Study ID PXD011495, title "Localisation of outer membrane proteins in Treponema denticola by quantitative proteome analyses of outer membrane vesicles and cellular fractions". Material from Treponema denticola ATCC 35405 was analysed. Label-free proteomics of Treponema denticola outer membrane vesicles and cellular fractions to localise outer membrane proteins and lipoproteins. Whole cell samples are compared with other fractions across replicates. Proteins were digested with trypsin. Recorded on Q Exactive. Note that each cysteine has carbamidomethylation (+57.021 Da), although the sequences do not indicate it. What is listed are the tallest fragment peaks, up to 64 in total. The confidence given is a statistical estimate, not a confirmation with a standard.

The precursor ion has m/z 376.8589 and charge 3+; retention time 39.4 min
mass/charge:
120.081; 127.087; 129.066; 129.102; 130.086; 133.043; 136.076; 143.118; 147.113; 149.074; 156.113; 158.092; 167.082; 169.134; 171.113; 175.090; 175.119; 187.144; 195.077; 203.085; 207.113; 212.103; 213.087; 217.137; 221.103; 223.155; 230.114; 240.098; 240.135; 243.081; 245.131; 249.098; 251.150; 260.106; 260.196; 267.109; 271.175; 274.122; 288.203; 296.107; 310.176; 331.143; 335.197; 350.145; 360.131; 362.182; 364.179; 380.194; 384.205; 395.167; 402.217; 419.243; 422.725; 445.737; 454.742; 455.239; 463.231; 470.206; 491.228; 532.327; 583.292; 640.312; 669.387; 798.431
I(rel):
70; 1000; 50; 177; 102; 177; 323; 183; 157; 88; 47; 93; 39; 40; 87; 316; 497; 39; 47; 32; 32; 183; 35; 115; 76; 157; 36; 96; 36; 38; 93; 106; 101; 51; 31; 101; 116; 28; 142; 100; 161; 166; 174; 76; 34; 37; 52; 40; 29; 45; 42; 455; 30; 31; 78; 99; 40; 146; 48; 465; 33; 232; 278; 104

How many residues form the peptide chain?
Its length is 9 residues.

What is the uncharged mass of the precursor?
Evaluating 3 × (m/z − 1.00728) gives 1127.555 Da.

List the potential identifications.
AMQEHIMLR, near certain

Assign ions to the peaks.
175.119: y(1)
288.203: y(2)
419.243: y(3)
532.327: y(4)
669.387: y(5)
335.197: y(5)^2+
798.431: y(6)
203.085: b(2)
331.143: b(3)
158.092: y(1)-NH3
271.175: y(2)-NH3
402.217: y(3)-NH3
454.742: y(7)-H2O^2+
455.239: y(7)-NH3^2+
175.090: a(2)
362.182: int EHI-H2O
380.194: int EHI
395.167: int QEH

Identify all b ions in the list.
b2 and b3.